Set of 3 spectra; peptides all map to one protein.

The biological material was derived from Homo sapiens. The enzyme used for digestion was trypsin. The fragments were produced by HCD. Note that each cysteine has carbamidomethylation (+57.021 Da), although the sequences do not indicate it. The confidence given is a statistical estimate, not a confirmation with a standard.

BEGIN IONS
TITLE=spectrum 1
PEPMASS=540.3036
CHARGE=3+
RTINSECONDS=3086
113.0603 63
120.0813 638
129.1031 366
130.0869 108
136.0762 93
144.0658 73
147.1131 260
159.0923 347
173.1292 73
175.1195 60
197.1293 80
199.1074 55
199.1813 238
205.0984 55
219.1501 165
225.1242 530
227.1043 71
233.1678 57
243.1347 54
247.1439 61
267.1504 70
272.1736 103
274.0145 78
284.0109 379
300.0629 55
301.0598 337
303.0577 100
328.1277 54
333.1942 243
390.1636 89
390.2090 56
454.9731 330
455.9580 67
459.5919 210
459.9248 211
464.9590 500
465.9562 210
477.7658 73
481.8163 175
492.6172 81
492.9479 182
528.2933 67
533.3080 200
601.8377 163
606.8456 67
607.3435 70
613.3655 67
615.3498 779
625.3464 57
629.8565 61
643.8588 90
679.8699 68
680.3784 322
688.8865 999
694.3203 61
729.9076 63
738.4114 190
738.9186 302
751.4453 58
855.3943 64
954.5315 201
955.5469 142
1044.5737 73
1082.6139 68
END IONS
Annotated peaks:
| m/z | ion |
|---|---|
| 120.0813 | F immonium |
| 129.1031 | y1-H2O |
| 130.0869 | y1-NH3 |
| 144.0658 | b1 |
| 147.1131 | y1 |
| 159.0923 | W immonium |
| 219.1501 | int. VF-CO |
| 225.1242 | b2-H2O |
| 243.1347 | b2 |
| 247.1439 | int. VF |
| 333.1942 | y2 |
| 390.2090 | b3 |
| 459.5919 | y10 3+ |
| 459.9248 | y10 3+ 13C |
| 477.7658 | y7 2+ |
| 492.6172 | y11 3+ |
| 533.3080 | y8-NH3 2+ |
| 606.8456 | y9-NH3 2+ |
| 607.3435 | y9-NH3 2+ 13C |
| 615.3498 | y9 2+ |
| 643.8588 | b10 2+ |
| 679.8699 | y10-H2O 2+ |
| 680.3784 | y10-NH3 2+ |
| 688.8865 | y10 2+ |
| 729.9076 | y11-NH3 2+ |
| 738.4114 | y11 2+ |
| 738.9186 | y11 2+ 13C |
| 954.5315 | y7 |
| 1082.6139 | y8 |
Best candidate: [Acetyl]-TVFFKTLRNHWK
Certainty: 0.99
Competing matches: -

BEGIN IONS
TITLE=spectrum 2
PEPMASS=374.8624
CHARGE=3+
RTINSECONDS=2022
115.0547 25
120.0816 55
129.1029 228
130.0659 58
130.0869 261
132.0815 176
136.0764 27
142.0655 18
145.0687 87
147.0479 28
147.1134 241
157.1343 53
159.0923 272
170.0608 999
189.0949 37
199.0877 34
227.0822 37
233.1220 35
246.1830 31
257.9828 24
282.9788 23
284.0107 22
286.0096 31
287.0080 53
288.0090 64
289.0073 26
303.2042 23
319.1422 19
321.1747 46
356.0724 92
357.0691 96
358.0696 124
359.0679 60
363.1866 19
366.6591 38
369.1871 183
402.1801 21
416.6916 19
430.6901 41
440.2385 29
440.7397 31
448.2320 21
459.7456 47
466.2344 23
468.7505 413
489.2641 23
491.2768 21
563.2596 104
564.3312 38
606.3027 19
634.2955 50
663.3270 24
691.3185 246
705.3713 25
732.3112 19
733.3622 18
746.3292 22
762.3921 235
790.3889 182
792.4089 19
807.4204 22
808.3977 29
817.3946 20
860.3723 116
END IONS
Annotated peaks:
| m/z | ion |
|---|---|
| 120.0816 | F immonium |
| 129.1029 | y1-H2O |
| 130.0869 | y1-NH3 |
| 147.1134 | y1 |
| 159.0923 | W immonium |
| 246.1830 | y2 |
| 303.2042 | y3 |
| 366.6591 | b6-NH3 2+ |
| 369.1871 | p-NH3 3+ |
| 402.1801 | b7-NH3 2+ |
| 430.6901 | b8-NH3 2+ |
| 440.2385 | y8 2+ |
| 440.7397 | y8 2+ 13C |
| 448.2320 | int. GSFR |
| 459.7456 | y9-H2O 2+ |
| 468.7505 | y9 2+ |
| 489.2641 | y5 |
| 732.3112 | b6-NH3 |
| 860.3723 | b8-NH3 |
Best candidate: WGSFRDAGVK
Certainty: 0.99
Competing matches: -

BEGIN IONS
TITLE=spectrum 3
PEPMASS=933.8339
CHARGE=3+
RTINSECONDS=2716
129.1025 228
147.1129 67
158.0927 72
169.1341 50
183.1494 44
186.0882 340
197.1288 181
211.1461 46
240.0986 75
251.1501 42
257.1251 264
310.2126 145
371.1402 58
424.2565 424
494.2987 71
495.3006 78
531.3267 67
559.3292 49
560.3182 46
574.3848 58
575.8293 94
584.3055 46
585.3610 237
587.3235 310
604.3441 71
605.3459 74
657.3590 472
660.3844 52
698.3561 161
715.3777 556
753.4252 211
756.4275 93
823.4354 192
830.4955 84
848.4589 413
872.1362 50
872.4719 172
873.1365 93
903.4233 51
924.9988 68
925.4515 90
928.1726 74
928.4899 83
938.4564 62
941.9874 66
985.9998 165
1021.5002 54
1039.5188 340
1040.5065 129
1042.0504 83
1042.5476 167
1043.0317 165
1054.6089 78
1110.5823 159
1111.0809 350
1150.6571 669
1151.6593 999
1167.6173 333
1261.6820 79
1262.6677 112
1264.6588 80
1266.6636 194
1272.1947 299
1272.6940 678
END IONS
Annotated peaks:
| m/z | ion |
|---|---|
| 129.1025 | y1-H2O |
| 147.1129 | y1 |
| 158.0927 | a2 |
| 186.0882 | b2 |
| 240.0986 | b3-NH3 |
| 257.1251 | b3 |
| 531.3267 | y5 |
| 584.3055 | y10 2+ |
| 823.4354 | y7 |
| 830.4955 | b8 |
| 848.4589 | y23 3+ |
| 872.1362 | y24 3+ |
| 872.4719 | b17-NH3 2+ |
| 928.1726 | p-NH3 3+ |
| 938.4564 | y8 |
| 941.9874 | y17 2+ |
| 1021.5002 | y9-H2O |
| 1039.5188 | y9 |
| 1042.0504 | y19 2+ |
| 1042.5476 | y19 2+ 13C |
| 1110.5823 | y20 2+ |
| 1111.0809 | y20 2+ 13C |
| 1167.6173 | y10 |
| 1266.6636 | y11 |
| 1272.1947 | y23 2+ |
| 1272.6940 | y23 2+ 13C |
Best candidate: NAAPILHLSGMDVTIVKTDYEGQAKK
Certainty: 0.99
Competing matches: -

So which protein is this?
Acylglycerol kinase, mitochondrial (AGK, Q53H12).

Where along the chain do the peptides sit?
TVFFKTLRNHWK (2-13), NAAPILHLSGMDVTIVKTDYEGQAKK (83-108), WGSFRDAGVK (211-220).

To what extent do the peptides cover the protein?
Coverage by residue: 48 of 422 (11%).